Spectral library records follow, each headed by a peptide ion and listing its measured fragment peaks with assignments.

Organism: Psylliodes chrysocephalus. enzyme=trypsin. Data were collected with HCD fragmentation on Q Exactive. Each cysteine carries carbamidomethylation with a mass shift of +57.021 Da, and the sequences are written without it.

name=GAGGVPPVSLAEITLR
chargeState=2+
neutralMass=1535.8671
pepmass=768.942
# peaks
120.081=15
132.849=13
155.118=17
169.134=16 [internal-VP-CO]
171.077=20
171.113=13
175.119=38 [y1]
183.113=46 [internal-SL-H2O]
186.124=13
189.087=21
197.129=18 [internal-VP]
199.107=14
201.123=15 [internal-SL]
215.114=25 [a4]
215.139=19 [internal-IT]
217.082=115
229.118=16
235.108=12
240.134=35
243.109=119 [b4]
243.135=39 [internal-EI]
246.156=18
271.140=15
286.140=19
294.181=23 [internal-VPP]
296.171=24
297.155=41
312.156=17
314.182=251 [a5]
330.165=66
330.203=32
340.160=13
342.177=92 [b5]
358.162=39
369.177=14
406.186=36
411.236=22
415.183=12
459.207=24
477.222=67
502.336=15 [y4]
549.830=68 [y10 2+]
598.356=1000 [y11 2+]
608.264=147
613.244=20
631.255=21
702.415=27 [y6]
716.345=13
721.348=150
726.326=12
744.350=15
792.385=229
815.356=15
902.531=56 [y8]
903.547=20
905.469=38
962.490=112
1001.595=22 [y9]
1077.519=126
1098.653=82 [y10]
1178.684=12 [y11-NH3]
1195.704=430 [y11]
1206.556=68
1319.640=13
//
ID confidence: very strong

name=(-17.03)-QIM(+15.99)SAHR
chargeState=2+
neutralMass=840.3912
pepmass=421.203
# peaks
72.081=93
84.081=96
85.129=89
86.097=116 [imm. L/I]
91.412=88
104.053=120 [imm. M]
110.072=127 [imm. H]
117.365=89
120.082=134
128.044=90
129.102=156
175.118=551 [y1]
197.128=476 [a2]
210.838=90
225.124=114 [b2]
228.991=87
235.095=114
268.142=95
277.144=356 [y5-CH4SO 2+]
304.504=89
305.114=194
309.144=177 [y5 2+]
312.177=447 [y2]
372.157=434 [b3]
380.195=149
383.210=152 [y3]
389.202=1000 [parent-CH4SO 2+]
470.249=691 [y4]
737.643=84
//
ID confidence: very strong

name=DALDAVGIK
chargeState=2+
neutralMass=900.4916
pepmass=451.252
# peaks
70.066=27
72.081=60 [imm. V]
83.649=14
83.654=22
83.661=14
84.045=44
86.097=1000 [imm. L/I]
88.040=29 [a1]
102.055=37
110.072=26
120.081=14
129.103=75 [y1-H2O]
130.086=54 [y1-NH3]
136.075=45
141.066=72
142.122=30
147.113=193 [y1]
157.133=78 [internal-AL-CO]
159.076=728 [a2]
159.091=75
175.119=14
185.128=51 [internal-AL]
185.165=183
187.071=401 [b2]
187.144=117
201.123=17 [internal-LD-CO]
213.160=72
215.138=47
222.330=16
226.082=65
229.118=44 [internal-LD]
244.092=50
254.150=53
255.133=16
260.196=85 [y2]
284.196=14
286.141=27 [internal-DAV]
288.133=14
294.144=27
300.155=53 [b3]
311.171=33
317.218=135 [y3]
331.233=112
335.686=40
339.164=49
343.160=89 [internal-DAVG]
345.695=95
358.220=33 [y7 2+]
360.154=49
393.213=73
416.285=73 [y4]
444.316=104
445.319=112
456.242=33
487.323=141 [y5]
501.314=70
543.382=43
544.388=76
602.351=379 [y6]
657.471=36
687.395=94
690.381=76
715.435=207 [y7]
788.436=40
//
ID confidence: very strong